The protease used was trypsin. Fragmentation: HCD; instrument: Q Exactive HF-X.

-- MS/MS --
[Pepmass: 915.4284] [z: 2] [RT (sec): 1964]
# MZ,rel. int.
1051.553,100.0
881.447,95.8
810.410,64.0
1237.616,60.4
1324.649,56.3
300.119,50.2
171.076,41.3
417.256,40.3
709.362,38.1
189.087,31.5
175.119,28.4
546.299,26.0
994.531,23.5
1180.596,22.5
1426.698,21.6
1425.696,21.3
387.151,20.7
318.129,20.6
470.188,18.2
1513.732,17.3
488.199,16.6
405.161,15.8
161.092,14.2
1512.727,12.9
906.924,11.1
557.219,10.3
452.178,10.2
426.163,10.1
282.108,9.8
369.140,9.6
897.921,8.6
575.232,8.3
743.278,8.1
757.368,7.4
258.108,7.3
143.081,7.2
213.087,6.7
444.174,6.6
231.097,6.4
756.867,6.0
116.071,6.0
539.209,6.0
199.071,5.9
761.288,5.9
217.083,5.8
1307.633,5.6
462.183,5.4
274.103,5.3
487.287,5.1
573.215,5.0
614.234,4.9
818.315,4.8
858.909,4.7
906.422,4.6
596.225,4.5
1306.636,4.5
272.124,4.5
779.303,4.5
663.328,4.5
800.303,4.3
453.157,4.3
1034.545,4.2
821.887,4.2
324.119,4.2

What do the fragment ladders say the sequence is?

Precursor: m/z 915.4284; charge: 2+; neutral mass: 1828.842 Da.

Starting from water plus a proton (19.018), the y series reads from the C-terminus:
y1 175.119: +156.101 = R
y 417.256: +242.137 = perhaps E + L/I, or K + N (order unknown)
y 546.299: +129.043 = E
y 709.362: +163.063 = Y
y 810.410: +101.048 = T
y 881.447: +71.037 = A
y 994.531: +113.084 = L/I
y 1051.553: +57.022 = G
y 1180.596: +129.043 = E
y 1237.616: +57.020 = G
y 1324.649: +87.033 = S
y 1425.696: +101.047 = T
y 1512.727: +87.031 = S
Delta (MH+ - last y): 317.12 = perhaps M + W (order unknown)

b ions, from the N-terminus, starting at a proton (1.007):
b2 189.087: +188.080 = perhaps G + M, or S + T (order unknown)
b3 318.129: +129.042 = E
b4 405.161: +87.032 = S
b 779.303: +374.142 = an unread stretch

Sequence with mass gaps: [188.080]ESTSGEGLATYE[242.137]R. Read L as L or I.

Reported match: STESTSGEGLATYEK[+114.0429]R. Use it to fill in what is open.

188.080 = ST (calculated 188.080)
242.137 = K[+114.0429] (calculated 242.138)
Its calculated mass is 1828.844 Da, and the precursor gives 1828.842.

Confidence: 0.99
Peak assignments: y1 (175.119), y2 (417.256), y3 (546.299), y4 (709.362), y5 (810.410), y6 (881.447), y7 (994.531), y8 (1051.553), y9 (1180.596), y10 (1237.616), y11 (1324.649), y12 (1425.696), y13 (1512.727), y13++ (756.867), b2 (189.087), b3 (318.129), b4 (405.161), b8 (779.303), y11-H2O (1306.636), y11-NH3 (1307.633), b2-H2O (171.076), b3-H2O (300.119), b4-H2O (387.151), b5-H2O (488.199), b6-H2O (575.232), b8-H2O (761.288), b9-H2O (818.315), a2 (161.092), precursor-H2O++ (906.422), internal ES-H2O (199.071), internal TE-H2O (213.087), internal ES (217.083), internal TE (231.097), internal SGE (274.103), y13++ M+1 (757.368), y12 M+1 (1426.698), y13 M+1 (1513.732)